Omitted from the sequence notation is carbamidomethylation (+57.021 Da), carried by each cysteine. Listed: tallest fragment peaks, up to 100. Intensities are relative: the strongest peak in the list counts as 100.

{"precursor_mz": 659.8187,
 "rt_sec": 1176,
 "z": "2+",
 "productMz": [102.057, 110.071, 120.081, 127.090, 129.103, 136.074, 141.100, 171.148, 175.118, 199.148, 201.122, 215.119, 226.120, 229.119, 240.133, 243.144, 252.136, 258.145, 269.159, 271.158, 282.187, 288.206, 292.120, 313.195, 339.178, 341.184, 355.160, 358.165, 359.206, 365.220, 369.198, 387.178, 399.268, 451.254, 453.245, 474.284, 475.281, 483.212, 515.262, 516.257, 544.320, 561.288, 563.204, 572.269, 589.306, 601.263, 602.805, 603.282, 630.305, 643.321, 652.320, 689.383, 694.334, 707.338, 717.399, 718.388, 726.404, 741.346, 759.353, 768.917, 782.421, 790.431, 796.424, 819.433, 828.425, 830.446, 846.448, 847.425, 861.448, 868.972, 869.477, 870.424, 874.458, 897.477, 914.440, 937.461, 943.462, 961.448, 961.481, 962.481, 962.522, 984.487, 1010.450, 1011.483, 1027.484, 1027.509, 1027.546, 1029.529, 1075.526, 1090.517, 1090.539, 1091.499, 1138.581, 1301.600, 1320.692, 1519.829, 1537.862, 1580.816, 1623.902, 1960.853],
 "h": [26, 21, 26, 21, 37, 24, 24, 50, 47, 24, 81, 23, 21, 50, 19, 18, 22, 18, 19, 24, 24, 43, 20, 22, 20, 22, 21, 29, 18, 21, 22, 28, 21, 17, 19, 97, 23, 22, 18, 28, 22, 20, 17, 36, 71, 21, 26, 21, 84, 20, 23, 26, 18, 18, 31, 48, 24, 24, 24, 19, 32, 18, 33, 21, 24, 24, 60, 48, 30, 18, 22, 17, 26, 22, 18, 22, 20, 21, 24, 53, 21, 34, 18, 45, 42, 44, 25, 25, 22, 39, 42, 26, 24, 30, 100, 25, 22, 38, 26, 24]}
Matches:
#1 DLEDEKDWIR, confident, 99%
Theoretical neutral mass: 1317.6201 Da
Matched intensity: 22%
Fragment ions: {"y1": 175.118, "y2": 288.206, "y3": 474.284, "y4": 589.306, "y5": 717.399, "y5²⁺": 359.206, "y6": 846.448, "y7": 961.481, "y8": 1090.517, "b2": 229.119, "b3": 358.165, "y6-H2O": 828.425, "y7-H2O": 943.462, "a2": 201.122, "immonium E": 102.057}

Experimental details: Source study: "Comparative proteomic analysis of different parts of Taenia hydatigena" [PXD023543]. Biological source: Taenia hydatigena. Protease for the digest: trypsin. MS instrument: TripleTOF 5600.